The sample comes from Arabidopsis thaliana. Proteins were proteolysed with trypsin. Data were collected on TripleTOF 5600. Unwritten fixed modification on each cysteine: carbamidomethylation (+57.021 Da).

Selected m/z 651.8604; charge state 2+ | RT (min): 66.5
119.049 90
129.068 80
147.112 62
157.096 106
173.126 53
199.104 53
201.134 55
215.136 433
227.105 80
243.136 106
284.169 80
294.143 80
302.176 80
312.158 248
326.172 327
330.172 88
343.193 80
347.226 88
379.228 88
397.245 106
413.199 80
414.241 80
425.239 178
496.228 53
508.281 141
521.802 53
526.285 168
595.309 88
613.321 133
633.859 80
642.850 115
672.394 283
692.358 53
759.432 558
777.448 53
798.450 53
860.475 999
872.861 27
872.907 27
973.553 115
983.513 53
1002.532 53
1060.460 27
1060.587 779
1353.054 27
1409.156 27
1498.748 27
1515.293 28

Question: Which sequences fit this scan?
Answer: ELSLTSPEVVTK
Reliability: 99%
Other possibilities: n/a

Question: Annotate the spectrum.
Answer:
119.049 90 ?
129.068 80 ?
147.112 62 y1
157.096 106 ?
173.126 53 ?
199.104 53 ?
201.134 55 ?
215.136 433 a2
227.105 80 internal-PE
243.136 106 b2
284.169 80 ?
294.143 80 ?
302.176 80 a3
312.158 248 b3-H2O
326.172 327 internal-PEV
330.172 88 b3
343.193 80 ?
347.226 88 y3
379.228 88 ?
397.245 106 ?
413.199 80 ?
414.241 80 ?
425.239 178 b4-H2O
496.228 53 ?
508.281 141 ?
521.802 53 y10-H2O++
526.285 168 b5-H2O
595.309 88 ?
613.321 133 b6-H2O
633.859 80 ?
642.850 115 prec-H2O++
672.394 283 y6
692.358 53 ?
759.432 558 y7
777.448 53 ?
798.450 53 ?
860.475 999 y8
872.861 27 ?
872.907 27 ?
973.553 115 y9
983.513 53 ?
1002.532 53 ?
1060.460 27 ?
1060.587 779 y10
1353.054 27 ?
1409.156 27 ?
1498.748 27 ?
1515.293 28 ?

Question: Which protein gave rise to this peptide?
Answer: ERBB-3 BINDING PROTEIN 1 (EBP1, Q96327), residues 11 to 22.

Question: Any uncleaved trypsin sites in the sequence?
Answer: Zero missed sites.

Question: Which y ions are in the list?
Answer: y1, y3, y6, y7, y8, y9 and y10.

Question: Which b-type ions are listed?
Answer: b2 and b3.